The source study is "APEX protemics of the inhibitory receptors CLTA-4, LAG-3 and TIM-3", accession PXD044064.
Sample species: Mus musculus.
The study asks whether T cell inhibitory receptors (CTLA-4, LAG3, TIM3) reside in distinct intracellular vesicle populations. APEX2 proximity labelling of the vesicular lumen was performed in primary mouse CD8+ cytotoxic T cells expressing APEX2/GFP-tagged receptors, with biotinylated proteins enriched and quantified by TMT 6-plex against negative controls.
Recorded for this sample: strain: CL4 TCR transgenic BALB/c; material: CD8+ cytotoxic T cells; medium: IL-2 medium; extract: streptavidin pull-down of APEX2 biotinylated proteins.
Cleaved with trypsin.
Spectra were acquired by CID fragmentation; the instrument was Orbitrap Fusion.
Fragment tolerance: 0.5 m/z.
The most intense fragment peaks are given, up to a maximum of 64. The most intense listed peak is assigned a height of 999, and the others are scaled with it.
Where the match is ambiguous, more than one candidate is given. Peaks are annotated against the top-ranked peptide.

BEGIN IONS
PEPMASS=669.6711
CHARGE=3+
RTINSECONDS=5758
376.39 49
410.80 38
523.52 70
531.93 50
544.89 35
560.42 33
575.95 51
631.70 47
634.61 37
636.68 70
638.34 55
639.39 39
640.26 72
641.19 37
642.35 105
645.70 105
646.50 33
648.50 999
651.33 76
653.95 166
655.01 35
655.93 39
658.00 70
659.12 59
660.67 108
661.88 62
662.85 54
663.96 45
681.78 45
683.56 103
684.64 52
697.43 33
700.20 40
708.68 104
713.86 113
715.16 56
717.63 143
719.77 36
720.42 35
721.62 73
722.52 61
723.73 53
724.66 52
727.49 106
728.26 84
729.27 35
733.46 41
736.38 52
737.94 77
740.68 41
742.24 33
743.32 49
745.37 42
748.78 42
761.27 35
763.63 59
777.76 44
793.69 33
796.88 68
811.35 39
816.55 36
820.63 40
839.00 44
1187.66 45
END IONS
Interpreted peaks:
376.39	y1 +K(tmt)
523.52	y2 +F
683.56	y3 +C(cam)
820.63	y4 +H
645.70	y8^2
717.63	b3 +(tmt)-WWD
1187.66	b7
816.55	b10^2 +HC(cam)F
653.95	b8-H2O^2
684.64	y3 iso1
Rank 1: (tmt)-WWDLDNQHC(cam)FK(tmt)
Conf.: high
PTMs: a TMT 6/10/11-plex tag on the N-terminus, carbamidomethylation on C9 and a TMT 6/10/11-plex tag on K11
Precursor error: +2.0 ppm
Cleavages seen: 5 of 10
Species: Mus musculus
Observed mass: 2005.991 Da
Order taken from the database: W1-D3, L4-Q7